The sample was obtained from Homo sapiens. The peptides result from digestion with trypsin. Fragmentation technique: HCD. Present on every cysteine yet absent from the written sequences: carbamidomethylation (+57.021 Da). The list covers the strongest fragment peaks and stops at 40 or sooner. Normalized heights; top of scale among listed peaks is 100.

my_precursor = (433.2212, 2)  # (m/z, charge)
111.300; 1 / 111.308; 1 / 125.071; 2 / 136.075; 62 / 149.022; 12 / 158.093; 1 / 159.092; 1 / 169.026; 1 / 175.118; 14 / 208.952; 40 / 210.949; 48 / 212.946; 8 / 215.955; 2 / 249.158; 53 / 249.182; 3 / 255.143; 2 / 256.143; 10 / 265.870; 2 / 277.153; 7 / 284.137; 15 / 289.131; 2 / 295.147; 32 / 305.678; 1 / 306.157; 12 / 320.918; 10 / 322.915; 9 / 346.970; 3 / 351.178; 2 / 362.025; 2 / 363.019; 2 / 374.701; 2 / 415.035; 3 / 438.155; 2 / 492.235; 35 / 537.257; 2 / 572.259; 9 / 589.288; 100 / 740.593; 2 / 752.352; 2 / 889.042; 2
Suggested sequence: IYPWMR (confident)
Chemical formula: C42H60N10O8S
Intensity explained: 69%
Order taken from the database: none
Peak labels: 175.118 is y1 +R | 306.157 is y2 +M | 492.235 is y3 +W | 589.288 is y4 +P | 295.147 is y4++ | 752.352 is y5 +Y | 277.153 is b2 +IY | 158.093 is y1-NH3 | 289.131 is y2-NH3 | 572.259 is y4-NH3 | 249.158 is a2 | 256.143 is int(PW-CO) | 284.137 is int(PW) | 136.075 is immonium Y | 159.092 is immonium W